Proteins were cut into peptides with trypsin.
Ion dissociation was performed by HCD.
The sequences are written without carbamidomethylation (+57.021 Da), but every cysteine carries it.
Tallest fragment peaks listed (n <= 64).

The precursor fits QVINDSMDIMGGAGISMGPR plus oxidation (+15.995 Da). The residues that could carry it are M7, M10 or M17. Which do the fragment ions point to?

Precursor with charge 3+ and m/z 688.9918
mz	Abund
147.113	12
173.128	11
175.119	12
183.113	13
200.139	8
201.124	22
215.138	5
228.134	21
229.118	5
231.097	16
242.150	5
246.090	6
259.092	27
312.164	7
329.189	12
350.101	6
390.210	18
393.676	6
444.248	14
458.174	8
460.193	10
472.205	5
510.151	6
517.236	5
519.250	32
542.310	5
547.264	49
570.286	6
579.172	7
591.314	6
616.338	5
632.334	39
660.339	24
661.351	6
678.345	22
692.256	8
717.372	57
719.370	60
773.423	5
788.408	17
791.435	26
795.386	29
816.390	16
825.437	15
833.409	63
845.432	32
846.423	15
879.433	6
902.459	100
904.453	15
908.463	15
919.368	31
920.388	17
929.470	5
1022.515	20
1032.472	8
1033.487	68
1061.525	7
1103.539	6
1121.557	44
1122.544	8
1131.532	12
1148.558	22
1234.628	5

QVINDSM(ox)DIMGGAGISMGPR, modified at M7. There is a fit between b8 at 919.368 and y11 at 1033.487 and M7, and none between b8 at 919.368 and y11 at 1033.487 and M10. y7 at 717.372, y10 at 902.459 and y11 at 1033.487 can be explained by M7 but not by M17.

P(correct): 99%
Peak annotations: y10 at 902.459 | y11 at 1033.487 | y7 at 717.372 | y5 at 547.264 | y9 at 845.432 | b8 at 919.368 | y6 at 660.339 | b2 at 228.134 | y8 at 788.408 | y1 at 175.119 | y3 at 329.189 | a2 at 200.139 | b9 at 1032.472 | y3-NH3 at 312.164 | internal-DSM(ox) at 350.101 | internal-MGG at 246.090 | b5 at 570.286 | internal-AGI at 242.150